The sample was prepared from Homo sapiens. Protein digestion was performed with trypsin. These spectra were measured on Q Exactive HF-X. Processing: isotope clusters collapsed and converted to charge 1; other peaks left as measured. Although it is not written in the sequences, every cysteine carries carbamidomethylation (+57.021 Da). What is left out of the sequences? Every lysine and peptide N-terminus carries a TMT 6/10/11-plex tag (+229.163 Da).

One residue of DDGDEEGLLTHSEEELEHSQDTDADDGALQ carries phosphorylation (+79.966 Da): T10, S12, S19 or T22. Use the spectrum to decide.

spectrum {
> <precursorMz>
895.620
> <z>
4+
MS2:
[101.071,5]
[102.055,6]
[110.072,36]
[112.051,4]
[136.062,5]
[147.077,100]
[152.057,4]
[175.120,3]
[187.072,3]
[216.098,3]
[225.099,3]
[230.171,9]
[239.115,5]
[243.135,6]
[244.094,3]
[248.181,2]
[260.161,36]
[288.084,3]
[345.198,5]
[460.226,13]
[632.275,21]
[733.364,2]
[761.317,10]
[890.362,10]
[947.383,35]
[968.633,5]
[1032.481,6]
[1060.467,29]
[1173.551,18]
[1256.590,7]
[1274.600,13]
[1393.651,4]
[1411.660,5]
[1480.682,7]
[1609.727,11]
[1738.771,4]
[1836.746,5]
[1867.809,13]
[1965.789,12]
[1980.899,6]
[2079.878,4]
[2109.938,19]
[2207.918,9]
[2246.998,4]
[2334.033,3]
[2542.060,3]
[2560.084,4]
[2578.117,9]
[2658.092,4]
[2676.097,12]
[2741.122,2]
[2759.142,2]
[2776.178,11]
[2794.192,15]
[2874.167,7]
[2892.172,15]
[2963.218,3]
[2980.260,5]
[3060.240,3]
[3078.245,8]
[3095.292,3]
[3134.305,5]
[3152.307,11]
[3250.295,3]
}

The answer is S12, corresponding to DDGDEEGLLTHS(ph)EEELEHSQDTDADDGALQ. The site that agrees with b10 at 1274.600 and b11 at 1411.660 is S12 and not T10. The observation of b14 at 1836.746 and b15 at 1965.789 is consistent with S12 and inconsistent with S19. The ions b14 at 1836.746, b15 at 1965.789 and b20 at 2560.084 fit S12 and not T22.

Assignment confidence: 98%
What each peak is: 101.071 [imm(Q)]; 102.055 [imm(E)]; 110.072 [imm(H)]; 147.077 [y1]; 187.072 [int EG]; 216.098 [int SQ]; 225.099 [int HS]; 230.171 [intact tag]; 239.115 [int TH]; 243.135 [y2-NH3]; 244.094 [int QD]; 260.161 [y2]; 288.084 [int DGD]; 345.198 [b1]; 460.226 [b2]; 632.275 [b4]; 761.317 [b5]; 890.362 [b6]; 947.383 [b7]; 1060.467 [b8]; 1173.551 [b9]; 1256.590 [b10-H2O]; 1274.600 [b10]; 1393.651 [b11-H2O]; 1411.660 [b11]; 1480.682 [b12-H3PO4]; 1609.727 [b13-H3PO4]; 1738.771 [b14-H3PO4]; 1836.746 [b14]; 1867.809 [b15-H3PO4]; 1965.789 [b15]; 1980.899 [b16-H3PO4]; 2109.938 [b17-H3PO4]; 2207.918 [b17]; 2246.998 [b18-H3PO4]; 2334.033 [b19-H3PO4]; 2542.060 [b20-H2O]; 2560.084 [b20]